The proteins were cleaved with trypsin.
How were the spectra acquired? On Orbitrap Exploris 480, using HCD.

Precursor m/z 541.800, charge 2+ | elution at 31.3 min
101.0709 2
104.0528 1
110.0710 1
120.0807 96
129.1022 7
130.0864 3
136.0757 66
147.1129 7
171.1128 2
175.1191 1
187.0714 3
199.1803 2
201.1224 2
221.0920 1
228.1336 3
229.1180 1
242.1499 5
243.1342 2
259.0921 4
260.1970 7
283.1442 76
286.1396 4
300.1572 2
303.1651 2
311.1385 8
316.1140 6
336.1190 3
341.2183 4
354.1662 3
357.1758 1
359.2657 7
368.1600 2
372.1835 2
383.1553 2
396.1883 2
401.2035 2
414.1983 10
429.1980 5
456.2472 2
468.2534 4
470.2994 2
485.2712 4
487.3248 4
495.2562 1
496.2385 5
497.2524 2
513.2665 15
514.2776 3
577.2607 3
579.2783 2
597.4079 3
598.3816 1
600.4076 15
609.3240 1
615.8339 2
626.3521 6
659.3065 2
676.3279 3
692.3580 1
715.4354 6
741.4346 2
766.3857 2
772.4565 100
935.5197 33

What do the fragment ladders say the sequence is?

The precursor at m/z 541.800, charge 2+, has a neutral mass of 1081.585 Da.

y ions in order from the C-terminus, measured from water plus a proton (19.018):
y1 147.1129: +128.0951 = K
y2 260.1970: +113.0841 = L/I
y3 359.2657: +99.0687 = V
y4 487.3248: +128.0591 = Q
y5 600.4076: +113.0828 = L/I
y6 715.4354: +115.0278 = D
y7 772.4565: +57.0211 = G
y8 935.5197: +163.0632 = Y
Step from the final y ion to the whole peptide (MH+): 147.07 = F

b series, N-terminal end first, starting from the mass of a proton (1.007):
b2 311.1385: +310.1312 = perhaps F + Y (order unknown)
b3 368.1600: +57.0215 = G

The peptide that matches is FYGDLQVLK, with a calculated mass of 1081.581 Da. The masses do not tell L from I, so that choice is not read from the ladders.

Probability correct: 0.99
Assignments: {"101.0709": "immonium Q", "120.0807": "immonium F", "129.1022": "y1-H2O", "130.0864": "y1-NH3", "136.0757": "immonium Y", "147.1129": "y1", "201.1224": "int(DL-CO)", "221.0920": "int(YG)", "228.1336": "int(QV)", "229.1180": "int(DL)", "242.1499": "int(LQ)", "260.1970": "y2", "283.1442": "a2", "286.1396": "int(GDL)", "311.1385": "b2", "336.1190": "int(YGD)", "341.2183": "int(LQV)", "357.1758": "int(DLQ)", "359.2657": "y3", "368.1600": "b3", "414.1983": "int(GDLQ)", "456.2472": "int(DLQV)", "470.2994": "y4-NH3", "487.3248": "y4", "600.4076": "y5", "715.4354": "y6", "772.4565": "y7", "935.5197": "y8"}